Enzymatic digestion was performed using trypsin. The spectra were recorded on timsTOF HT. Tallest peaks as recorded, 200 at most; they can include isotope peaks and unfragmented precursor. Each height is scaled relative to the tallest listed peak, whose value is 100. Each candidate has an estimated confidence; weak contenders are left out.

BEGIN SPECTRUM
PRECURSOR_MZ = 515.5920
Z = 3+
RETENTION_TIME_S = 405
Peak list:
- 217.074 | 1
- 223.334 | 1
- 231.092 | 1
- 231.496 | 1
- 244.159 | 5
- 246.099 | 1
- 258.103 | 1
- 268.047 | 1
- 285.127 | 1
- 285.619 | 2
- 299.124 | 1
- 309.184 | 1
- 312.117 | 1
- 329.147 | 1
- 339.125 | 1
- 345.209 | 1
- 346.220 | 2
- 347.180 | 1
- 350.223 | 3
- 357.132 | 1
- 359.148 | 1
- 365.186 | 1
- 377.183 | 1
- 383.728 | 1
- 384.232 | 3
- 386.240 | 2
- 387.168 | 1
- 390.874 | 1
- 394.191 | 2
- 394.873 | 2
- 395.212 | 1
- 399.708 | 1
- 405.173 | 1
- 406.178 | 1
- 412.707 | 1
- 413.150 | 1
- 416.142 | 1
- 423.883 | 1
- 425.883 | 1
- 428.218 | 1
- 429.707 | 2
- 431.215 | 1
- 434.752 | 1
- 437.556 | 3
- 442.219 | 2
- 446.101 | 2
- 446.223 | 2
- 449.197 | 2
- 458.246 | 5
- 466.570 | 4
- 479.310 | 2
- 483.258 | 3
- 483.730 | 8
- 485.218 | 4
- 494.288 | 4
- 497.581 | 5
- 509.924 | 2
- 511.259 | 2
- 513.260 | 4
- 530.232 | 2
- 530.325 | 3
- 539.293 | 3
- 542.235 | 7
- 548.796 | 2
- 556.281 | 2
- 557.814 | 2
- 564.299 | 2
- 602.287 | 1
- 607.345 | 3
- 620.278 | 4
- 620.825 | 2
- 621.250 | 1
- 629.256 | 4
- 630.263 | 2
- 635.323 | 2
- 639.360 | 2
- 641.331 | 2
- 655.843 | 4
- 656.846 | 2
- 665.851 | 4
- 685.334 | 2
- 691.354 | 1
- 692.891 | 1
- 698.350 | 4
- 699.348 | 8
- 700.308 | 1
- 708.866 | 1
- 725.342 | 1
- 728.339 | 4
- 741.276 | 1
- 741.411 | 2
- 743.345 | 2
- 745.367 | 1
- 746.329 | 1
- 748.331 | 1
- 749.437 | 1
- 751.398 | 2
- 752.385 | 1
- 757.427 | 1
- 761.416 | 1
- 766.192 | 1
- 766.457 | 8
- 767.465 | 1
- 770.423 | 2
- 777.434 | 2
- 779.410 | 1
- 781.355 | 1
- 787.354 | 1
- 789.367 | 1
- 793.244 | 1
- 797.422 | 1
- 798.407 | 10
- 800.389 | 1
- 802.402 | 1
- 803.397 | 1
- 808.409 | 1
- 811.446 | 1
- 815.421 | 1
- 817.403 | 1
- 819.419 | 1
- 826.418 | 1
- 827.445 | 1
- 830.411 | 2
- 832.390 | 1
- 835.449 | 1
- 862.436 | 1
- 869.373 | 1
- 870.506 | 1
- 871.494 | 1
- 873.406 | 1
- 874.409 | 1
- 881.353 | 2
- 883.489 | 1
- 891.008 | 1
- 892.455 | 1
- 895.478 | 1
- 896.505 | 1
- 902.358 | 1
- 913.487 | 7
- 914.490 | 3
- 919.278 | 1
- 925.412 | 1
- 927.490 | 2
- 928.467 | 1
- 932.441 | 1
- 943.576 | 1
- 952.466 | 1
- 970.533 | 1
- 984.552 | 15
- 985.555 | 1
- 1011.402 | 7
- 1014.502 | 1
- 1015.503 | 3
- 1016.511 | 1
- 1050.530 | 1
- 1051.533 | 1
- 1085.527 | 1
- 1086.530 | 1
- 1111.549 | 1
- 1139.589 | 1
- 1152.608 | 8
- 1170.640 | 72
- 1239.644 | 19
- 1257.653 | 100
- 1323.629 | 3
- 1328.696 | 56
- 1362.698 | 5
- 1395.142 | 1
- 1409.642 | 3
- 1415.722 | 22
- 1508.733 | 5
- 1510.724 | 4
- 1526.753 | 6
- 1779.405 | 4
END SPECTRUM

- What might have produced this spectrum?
  ESASGEAFHVGKTPK (prob. 0.85)

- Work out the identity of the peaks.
  345.209 [y3]; 530.325 [y5]; 766.457 [y7]; 383.728 [y7 2+]; 984.552 [y9]; 1170.640 [y11]; 1257.653 [y12]; 1328.696 [y13]; 1415.722 [y14]; 749.437 [y7-NH3]; 896.505 [y8-NH3]; 548.796 [y10-NH3 2+]; 1152.608 [y11-H2O]; 1239.644 [y12-H2O]; 620.825 [y12-NH3 2+]; 655.843 [y13-H2O 2+]; 699.348 [y14-H2O 2+]; 357.132 [b4-H2O]; 509.924 [precursor-NH3 3+]; 386.240 [int VGKT]; 405.173 [int GEAF]; 406.178 [int GEAF iso1]; 767.465 [y7 iso1]; 985.555 [y9 iso1]

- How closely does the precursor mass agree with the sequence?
  The calculated m/z comes out at 515.5950, for an error of -5.8 ppm.

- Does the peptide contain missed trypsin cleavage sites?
  Count: 1. Location: after K12.

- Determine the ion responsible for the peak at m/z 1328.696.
  The peak at m/z 1328.696 belongs to y13, i.e. the last 13 residues (ASGEAFHVGKTPK), charge 1+.